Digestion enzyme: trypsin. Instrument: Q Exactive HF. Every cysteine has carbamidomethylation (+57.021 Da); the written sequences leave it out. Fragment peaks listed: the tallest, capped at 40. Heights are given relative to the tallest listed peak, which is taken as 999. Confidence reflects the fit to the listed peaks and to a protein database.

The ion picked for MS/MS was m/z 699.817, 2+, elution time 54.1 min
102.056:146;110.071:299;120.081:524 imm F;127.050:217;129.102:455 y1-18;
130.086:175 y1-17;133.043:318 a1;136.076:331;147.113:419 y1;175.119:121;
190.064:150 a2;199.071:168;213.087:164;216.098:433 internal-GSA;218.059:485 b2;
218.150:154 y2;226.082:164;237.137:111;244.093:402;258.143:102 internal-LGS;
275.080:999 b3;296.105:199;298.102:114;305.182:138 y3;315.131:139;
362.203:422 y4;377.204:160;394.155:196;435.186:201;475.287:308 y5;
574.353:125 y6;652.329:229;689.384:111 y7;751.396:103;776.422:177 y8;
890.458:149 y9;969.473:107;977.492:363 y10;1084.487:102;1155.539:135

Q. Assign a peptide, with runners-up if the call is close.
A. CGGFSNSDVLGSAK (99%)

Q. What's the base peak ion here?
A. The peak at m/z 275.080 comes from b3, that is, the first 3 residues (CGG), charge 1+.